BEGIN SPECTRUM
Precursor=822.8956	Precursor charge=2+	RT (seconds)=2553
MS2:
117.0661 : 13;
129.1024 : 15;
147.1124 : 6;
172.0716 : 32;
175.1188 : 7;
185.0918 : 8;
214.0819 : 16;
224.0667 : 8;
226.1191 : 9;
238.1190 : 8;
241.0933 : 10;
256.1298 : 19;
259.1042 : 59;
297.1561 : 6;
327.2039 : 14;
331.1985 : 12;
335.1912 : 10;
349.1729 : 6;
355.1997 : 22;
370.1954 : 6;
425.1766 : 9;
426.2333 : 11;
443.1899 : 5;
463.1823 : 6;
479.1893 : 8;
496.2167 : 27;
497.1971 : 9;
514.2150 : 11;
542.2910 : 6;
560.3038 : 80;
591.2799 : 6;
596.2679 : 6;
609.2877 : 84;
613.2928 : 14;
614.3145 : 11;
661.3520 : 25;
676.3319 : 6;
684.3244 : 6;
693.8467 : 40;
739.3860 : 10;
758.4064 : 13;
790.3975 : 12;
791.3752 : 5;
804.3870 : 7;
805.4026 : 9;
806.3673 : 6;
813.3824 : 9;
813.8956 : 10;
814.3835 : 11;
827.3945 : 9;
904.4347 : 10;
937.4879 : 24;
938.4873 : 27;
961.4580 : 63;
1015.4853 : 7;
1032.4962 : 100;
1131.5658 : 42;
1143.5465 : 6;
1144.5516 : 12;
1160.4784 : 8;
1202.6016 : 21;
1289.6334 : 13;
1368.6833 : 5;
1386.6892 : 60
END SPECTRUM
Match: (cam)-SNPSAVAGNETPGASTK - very weak, 25%
Explained peaks:
147.1124	y1
335.1912	y3
560.3038	y6
661.3520	y7
790.3975	y8
904.4347	y9
961.4580	y10
1032.4962	y11
1131.5658	y12
1202.6016	y13
1289.6334	y14
1386.6892	y15
693.8467	y15^2
259.1042	b2
443.1899	b4
613.2928	b6
684.3244	b7
129.1024	y1-18
542.2910	y6-18
1368.6833	y15-18
241.0933	b2-18
425.1766	b4-18
496.2167	b5-18
497.1971	b5-17
596.2679	b6-17
117.0661	a1
813.8956	parent-18^2
814.3835	parent-17^2
172.0716	internal-GN
185.0918	internal-PS
226.1191	internal-PGA
238.1190	internal-PSA-18
256.1298	internal-PSA
355.1997	internal-PSAV
426.2333	internal-PSAVA

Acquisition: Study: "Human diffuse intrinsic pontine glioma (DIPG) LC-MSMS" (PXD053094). The sample originates from Homo sapiens. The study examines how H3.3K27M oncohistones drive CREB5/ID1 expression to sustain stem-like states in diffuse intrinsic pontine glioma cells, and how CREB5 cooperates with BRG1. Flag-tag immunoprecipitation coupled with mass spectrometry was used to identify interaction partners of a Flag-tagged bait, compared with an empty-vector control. Sample conditions: material: anti-Flag immunoprecipitate from whole-cell lysate; extract: Flag affinity pull-down, SDS-PAGE gel bands. Protease used: trypsin. These are HCD spectra acquired on Q Exactive HF.